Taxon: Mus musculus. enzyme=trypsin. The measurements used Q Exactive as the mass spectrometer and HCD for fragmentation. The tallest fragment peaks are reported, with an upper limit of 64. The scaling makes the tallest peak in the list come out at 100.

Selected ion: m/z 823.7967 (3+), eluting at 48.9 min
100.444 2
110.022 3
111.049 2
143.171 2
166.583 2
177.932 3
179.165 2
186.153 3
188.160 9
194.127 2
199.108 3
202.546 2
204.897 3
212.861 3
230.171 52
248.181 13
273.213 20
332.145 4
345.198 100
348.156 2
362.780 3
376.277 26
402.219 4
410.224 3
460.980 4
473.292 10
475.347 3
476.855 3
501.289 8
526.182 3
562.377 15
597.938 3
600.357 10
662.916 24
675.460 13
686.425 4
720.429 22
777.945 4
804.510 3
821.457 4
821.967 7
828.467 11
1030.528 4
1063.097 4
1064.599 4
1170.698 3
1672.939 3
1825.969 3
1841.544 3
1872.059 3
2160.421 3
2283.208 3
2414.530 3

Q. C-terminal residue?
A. K, lysine.

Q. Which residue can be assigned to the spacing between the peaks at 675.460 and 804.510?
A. Subtraction gives 129.050, which matches the residue mass of glutamate (E) (129.043).

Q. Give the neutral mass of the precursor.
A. By the relation M = (m/z − 1.00728) × 3, M is 2468.368 Da.

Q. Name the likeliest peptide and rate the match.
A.
#1 [TMT6plex]-N[Deamidated]GVVLDSN[Deamidated]DK[TMT6plex]YEISVK[TMT6plex] (99%)

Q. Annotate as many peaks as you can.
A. 230.17 intact tag | 345.20 b1 | 376.28 y1 | 402.22 b2 | 473.29 a3 | 475.35 y2 | 501.29 b3 | 562.38 y3 | 600.36 b4 | 662.92 y7++ | 675.46 y4 | 720.43 y8++ | 777.95 y9++ | 804.51 y5 | 821.46 y10++ | 821.97 y10++ M+1 | 828.47 b6 | 1030.53 b8 | 1063.10 y15++

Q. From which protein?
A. Titin (Ttn, A2ASS6), residues 2749 to 2764.

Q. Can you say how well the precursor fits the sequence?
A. Calculation gives m/z 823.7946, hence an error of +2.6 ppm.